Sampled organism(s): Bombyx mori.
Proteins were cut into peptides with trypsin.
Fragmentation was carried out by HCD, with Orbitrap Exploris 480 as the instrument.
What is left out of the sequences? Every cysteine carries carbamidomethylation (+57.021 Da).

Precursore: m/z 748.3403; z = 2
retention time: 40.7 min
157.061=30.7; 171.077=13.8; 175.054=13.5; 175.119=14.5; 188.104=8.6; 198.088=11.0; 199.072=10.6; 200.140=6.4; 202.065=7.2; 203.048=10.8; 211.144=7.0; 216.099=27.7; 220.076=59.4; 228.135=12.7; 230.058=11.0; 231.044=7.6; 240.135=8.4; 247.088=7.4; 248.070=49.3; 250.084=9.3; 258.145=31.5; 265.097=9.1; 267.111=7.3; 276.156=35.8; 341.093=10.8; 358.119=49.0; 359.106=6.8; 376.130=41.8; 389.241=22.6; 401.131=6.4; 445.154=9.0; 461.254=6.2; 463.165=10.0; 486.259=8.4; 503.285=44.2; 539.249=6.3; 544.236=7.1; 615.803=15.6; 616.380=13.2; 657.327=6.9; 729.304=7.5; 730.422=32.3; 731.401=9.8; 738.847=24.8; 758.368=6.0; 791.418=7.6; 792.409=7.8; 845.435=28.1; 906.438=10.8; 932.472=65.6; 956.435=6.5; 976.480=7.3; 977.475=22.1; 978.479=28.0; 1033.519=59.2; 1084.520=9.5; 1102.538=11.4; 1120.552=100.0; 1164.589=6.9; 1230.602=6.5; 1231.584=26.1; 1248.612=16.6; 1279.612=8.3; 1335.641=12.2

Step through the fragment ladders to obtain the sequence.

Since the precursor at m/z 748.3403 has charge 2+, its neutral mass is 1494.666 Da.

y series | from C-terminus | start H2O + H+ (19.018):
y2 276.156: +257.138 = possibly E + K, or R + T (order not shown)
y3 389.241: +113.085 = L/I
y4 503.285: +114.044 = N
y ion 845.435: +342.150 = an unread stretch
y ion 932.472: +87.037 = S
y ion 1033.519: +101.047 = T
y ion 1120.552: +87.033 = S
y ion 1248.612: +128.060 = Q
y ion 1335.641: +87.029 = S
Last y -> MH+ (whole peptide): 160.03 = C(+57.02)

b series read N-terminus first; origin at a proton (1.007):
b2 248.070: +247.063 = possibly C(+57.02) + S (order not shown)
b3 376.130: +128.060 = Q
b4 463.165: +87.035 = S

Reading, N- to C-terminus: CSQSTS(342.150 Da)NL(257.138 Da) (unresolved stretches are given as masses). I and L are not distinguished.

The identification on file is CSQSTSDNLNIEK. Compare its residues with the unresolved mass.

DNL accounts for the 342.150 gap (calc. 342.154).
EK accounts for the 257.138 gap (calc. 257.138).
Peptide mass: 1494.662 Da (calculated).

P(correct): 0.99
Peak annotations: internal SQ-CO (188.104) | internal SQ-H2O (198.088) | internal NL-CO (200.140) | internal SQ (216.099) | a2 (220.076) | internal NL (228.135) | b2-H2O (230.058) | b2 (248.070) | y2-H2O (258.145) | y2 (276.156) | b3-H2O (358.119) | b3-NH3 (359.106) | b3 (376.130) | y3 (389.241) | b4-H2O (445.154) | b4 (463.165) | y4-NH3 (486.259) | y4 (503.285) | y11-H2O²⁺ (615.803) | y7 (845.435) | y8 (932.472) | y9 (1033.519) | y10-H2O (1102.538) | y10 (1120.552) | y11-H2O (1230.602) | y11-NH3 (1231.584) | y11 (1248.612) | y12 (1335.641)